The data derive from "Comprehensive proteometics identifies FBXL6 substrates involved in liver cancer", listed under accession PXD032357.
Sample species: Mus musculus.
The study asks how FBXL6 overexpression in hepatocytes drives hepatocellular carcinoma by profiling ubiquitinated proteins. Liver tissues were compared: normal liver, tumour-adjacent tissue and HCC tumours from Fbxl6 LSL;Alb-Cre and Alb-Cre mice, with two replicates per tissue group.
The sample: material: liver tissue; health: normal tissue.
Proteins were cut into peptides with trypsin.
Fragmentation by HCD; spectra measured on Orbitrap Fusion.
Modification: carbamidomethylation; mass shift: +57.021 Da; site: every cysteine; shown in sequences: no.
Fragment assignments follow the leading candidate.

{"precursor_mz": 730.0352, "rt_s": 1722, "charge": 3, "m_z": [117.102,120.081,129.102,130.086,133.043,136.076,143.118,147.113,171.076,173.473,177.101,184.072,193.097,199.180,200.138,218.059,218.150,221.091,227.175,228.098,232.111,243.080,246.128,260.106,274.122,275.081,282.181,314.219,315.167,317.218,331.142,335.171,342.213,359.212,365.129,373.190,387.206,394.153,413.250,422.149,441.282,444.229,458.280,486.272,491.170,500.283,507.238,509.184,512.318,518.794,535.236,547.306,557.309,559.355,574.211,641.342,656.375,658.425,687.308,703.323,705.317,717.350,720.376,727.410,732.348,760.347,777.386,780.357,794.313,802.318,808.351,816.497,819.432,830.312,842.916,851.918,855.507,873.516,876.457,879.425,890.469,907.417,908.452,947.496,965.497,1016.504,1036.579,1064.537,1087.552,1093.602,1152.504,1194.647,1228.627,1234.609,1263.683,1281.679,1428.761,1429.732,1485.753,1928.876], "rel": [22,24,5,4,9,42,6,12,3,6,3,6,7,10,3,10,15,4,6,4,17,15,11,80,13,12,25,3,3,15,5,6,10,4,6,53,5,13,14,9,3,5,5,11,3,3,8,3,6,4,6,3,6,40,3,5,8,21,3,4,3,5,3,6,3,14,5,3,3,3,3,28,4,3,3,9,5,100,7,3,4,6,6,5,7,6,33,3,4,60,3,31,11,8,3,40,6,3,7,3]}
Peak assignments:
* 147.113 = y1 +K
* 218.150 = y2 +A
* 317.218 = y3 +V
* 559.355 = y4 +K[GG]
* 658.425 = y5 +V
* 816.497 = y7 +SA
* 873.516 = y8 +G
* 1036.579 = y9 +Y
* 518.794 = y9++
* 1093.602 = y10 +G
* 547.306 = y10++
* 1194.647 = y11 +T
* 1281.679 = y12 +S
* 641.342 = y12++
* 1428.761 = y13 +F
* 851.918 = y16++ +GCG
* 908.452 = y17++ +I
* 260.106 = b2 +VC
* 373.190 = b3 +L
* 486.272 = b4 +I
* 703.323 = b6 +GC
* 760.347 = b7 +G
* 907.417 = b8 +F
* 129.102 = y1-H2O
* 130.086 = y1-NH3
* 200.138 = y2-H2O
* 855.507 = y8-H2O
* 842.916 = y16-H2O++
* 232.111 = a2
* 458.280 = a4
* 732.348 = a7
* 879.425 = a8
* 193.097 = internal-GY-CO
* 199.180 = internal-LI-CO
* 218.059 = internal-GC
* 221.091 = internal-GY
* 227.175 = internal-LI
* 246.128 = internal-CL-CO
* 274.122 = internal-CL
* 275.081 = internal-GCG
* 314.219 = internal-VK[GG]-CO
* 315.167 = internal-GSAV
* 331.142 = internal-IGC
* 342.213 = internal-VK[GG]
* 365.129 = internal-CGF
* 387.206 = internal-CLI
* 413.250 = internal-AVK[GG]
* 422.149 = internal-GCGF
* 441.282 = internal-VK[GG]V
* 444.229 = internal-CLIG
* 500.283 = internal-SAVK[GG]
* 512.318 = internal-AVK[GG]V
* 120.081 = imm(F)
* 133.043 = imm(C(cam))
* 136.076 = imm(Y)
Call: VCLIGCGFSTGYGSAVK[GG]VAK
Estimated probability: 99%
Chemical formula: C95H154N26O29S2
Theoretical neutral mass: 2187.0816 Da
Explained intensity: 76%
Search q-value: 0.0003
Neutral mass: 2187.084 Da